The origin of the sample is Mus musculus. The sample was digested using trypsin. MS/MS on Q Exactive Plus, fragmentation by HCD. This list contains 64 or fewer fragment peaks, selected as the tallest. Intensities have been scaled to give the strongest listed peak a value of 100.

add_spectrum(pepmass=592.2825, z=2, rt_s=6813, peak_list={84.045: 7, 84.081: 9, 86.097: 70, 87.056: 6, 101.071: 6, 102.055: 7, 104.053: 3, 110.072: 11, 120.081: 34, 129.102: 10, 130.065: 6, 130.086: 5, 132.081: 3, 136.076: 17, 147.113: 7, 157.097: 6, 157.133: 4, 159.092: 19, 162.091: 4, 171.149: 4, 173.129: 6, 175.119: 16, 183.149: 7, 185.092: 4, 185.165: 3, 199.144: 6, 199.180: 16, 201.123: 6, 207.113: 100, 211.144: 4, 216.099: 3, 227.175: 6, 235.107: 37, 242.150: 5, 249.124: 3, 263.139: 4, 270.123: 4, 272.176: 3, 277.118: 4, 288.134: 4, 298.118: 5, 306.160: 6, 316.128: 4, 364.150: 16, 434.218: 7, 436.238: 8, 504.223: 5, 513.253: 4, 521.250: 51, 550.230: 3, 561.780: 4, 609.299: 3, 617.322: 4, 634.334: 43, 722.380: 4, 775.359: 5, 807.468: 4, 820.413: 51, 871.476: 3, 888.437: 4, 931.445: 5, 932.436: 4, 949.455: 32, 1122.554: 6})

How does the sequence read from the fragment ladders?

Charge 2+ and m/z 592.2825 put the neutral mass of the precursor at 1182.550 Da.

Reading the y ions from the C-terminus, with water plus a proton (19.018) as the start:
y1 175.119: +156.101 = R
y2 306.160: +131.041 = M
y3 434.218: +128.058 = Q
y4 521.250: +87.032 = S
y5 634.334: +113.084 = L/I
y6 820.413: +186.079 = W
y7 949.455: +129.042 = E
Going from the last y ion to the whole peptide (MH+): 234.10 = a gap, perhaps A + Y, or F + S, or H + P

b ions read from the N-terminal end; the starting point is a proton (1.007):
b2 235.107: +234.100 = a gap, perhaps A + Y, or F + S, or H + P
b3 364.150: +129.043 = E
b4 550.230: +186.080 = W

Together the steps give {234.100}EWLSQMR, with each open stretch written as its mass. Leu and Ile weigh the same, so both are written L.

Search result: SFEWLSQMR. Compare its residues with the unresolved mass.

The gap of 234.100 is SF, calculated 234.100.
Whole peptide: calculated 1182.549 Da, measured 1182.550.

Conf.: 99%
Assigned peaks: 84.05 -> immonium E-H2O, 86.10 -> immonium L/I, 101.07 -> immonium Q, 102.06 -> immonium E, 104.05 -> immonium M, 120.08 -> immonium F, 159.09 -> immonium W, 173.13 -> internal LS-CO, 175.12 -> y1, 201.12 -> internal LS, 207.11 -> a2, 216.10 -> internal SQ, 235.11 -> b2, 249.12 -> internal FE-CO, 277.12 -> internal FE, 288.13 -> internal EW-CO, 298.12 -> internal EW-H2O, 306.16 -> y2, 316.13 -> internal EW, 364.15 -> b3, 434.22 -> y3, 504.22 -> y4-NH3, 521.25 -> y4, 550.23 -> b4, 634.33 -> y5, 820.41 -> y6, 931.45 -> y7-H2O, 932.44 -> y7-NH3, 949.46 -> y7